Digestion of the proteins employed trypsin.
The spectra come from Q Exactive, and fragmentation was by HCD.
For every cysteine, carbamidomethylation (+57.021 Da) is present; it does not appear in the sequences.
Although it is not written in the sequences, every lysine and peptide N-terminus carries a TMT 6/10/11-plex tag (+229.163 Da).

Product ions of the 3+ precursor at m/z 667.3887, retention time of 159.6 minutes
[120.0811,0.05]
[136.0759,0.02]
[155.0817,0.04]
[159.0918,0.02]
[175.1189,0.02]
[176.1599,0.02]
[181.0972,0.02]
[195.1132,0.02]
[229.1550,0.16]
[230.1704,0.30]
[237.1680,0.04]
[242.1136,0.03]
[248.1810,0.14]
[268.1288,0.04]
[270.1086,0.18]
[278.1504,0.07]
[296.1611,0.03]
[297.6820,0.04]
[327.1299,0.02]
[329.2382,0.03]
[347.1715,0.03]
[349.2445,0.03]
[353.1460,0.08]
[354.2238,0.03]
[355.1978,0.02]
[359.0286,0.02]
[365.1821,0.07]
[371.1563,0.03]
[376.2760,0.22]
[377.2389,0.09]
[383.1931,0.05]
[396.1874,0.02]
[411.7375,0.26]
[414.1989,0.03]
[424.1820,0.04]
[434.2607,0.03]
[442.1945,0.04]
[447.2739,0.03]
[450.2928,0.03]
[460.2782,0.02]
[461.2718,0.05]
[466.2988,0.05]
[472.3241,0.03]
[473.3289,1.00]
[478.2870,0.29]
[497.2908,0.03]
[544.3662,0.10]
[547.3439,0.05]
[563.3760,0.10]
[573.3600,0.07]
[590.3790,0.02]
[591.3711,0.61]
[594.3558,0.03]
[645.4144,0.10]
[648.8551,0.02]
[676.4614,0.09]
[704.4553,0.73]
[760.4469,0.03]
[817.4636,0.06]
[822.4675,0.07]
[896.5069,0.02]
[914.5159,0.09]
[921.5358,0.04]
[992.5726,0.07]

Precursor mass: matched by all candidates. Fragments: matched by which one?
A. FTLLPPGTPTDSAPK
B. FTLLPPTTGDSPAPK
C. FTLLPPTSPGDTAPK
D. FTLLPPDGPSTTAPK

C (FTLLPPTSPGDTAPK).

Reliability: very high, 99%
Explained peaks: 120.08 -> imm F, 155.08 -> internal PG, 195.11 -> internal PP, 230.17 -> whole tag, 237.17 -> y2 2+, 242.11 -> internal SPG, 270.11 -> internal PGD, 278.15 -> internal PPT-H2O, 296.16 -> internal PPT, 349.24 -> a1, 371.16 -> internal PGDT, 376.28 -> y1, 377.24 -> b1, 383.19 -> internal PPTS, 442.19 -> internal PGDTA, 450.29 -> a2, 460.28 -> b2-H2O, 473.33 -> y2, 478.29 -> b2, 544.37 -> y3, 563.38 -> a3, 573.36 -> b3-H2O, 591.37 -> b3, 645.41 -> y4, 648.86 -> y11 2+, 676.46 -> a4, 704.46 -> b4, 760.45 -> y5, 817.46 -> y6, 896.51 -> y7-H2O, 914.52 -> y7